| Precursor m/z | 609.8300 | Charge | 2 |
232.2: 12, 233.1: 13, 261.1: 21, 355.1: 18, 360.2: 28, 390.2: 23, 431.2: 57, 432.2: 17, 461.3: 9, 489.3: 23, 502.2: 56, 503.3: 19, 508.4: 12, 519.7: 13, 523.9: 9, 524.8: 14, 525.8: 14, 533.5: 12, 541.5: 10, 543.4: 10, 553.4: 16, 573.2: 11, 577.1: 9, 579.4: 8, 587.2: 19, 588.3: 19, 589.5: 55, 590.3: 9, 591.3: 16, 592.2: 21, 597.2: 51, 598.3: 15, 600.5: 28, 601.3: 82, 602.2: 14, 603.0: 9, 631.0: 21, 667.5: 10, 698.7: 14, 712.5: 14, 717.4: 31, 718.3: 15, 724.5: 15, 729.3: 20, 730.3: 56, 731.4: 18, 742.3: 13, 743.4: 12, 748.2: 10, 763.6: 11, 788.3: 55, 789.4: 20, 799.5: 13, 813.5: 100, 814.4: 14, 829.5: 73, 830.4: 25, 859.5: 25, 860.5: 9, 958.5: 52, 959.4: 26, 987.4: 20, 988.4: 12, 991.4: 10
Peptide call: FLEVEVAAQGR
Estimated confidence: 0.99
Molecular formula: C54H87N15O17
Calculated mass: 1217.6404 Da
Explained intensity: 52%
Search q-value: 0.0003
Precursor neutral mass: 1217.645 Da
Peak identities: [(601.3, "y(6)"), (829.5, "y(8)"), (431.2, "y(4)"), (502.2, "y(5)"), (730.3, "y(7)"), (788.3, "b(7)"), (958.5, "y(9)"), (717.4, "b(6)"), (360.2, "y(3)"), (959.4, "y(9) M+1"), (859.5, "b(8)"), (830.4, "y(8) M+1"), (489.3, "b(4)"), (390.2, "b(3)"), (261.1, "b(2)"), (789.4, "b(7) M+1"), (503.3, "y(5) M+1"), (731.4, "y(7) M+1"), (432.2, "y(4) M+1"), (718.3, "b(6) M+1"), (602.2, "y(6) M+1"), (233.1, "a(2)"), (232.2, "y(2)"), (860.5, "b(8) M+1"), (461.3, "a(4)")]

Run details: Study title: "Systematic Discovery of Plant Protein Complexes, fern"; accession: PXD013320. The biological material was derived from Ceratopteris richardii. Conditions of this sample: run type: fraction series; material: frond extract; extract: native extract, size exclusion chromatography. Cleaved with trypsin. The data come from Orbitrap Fusion. Expect fragment mass errors of up to 0.5 m/z.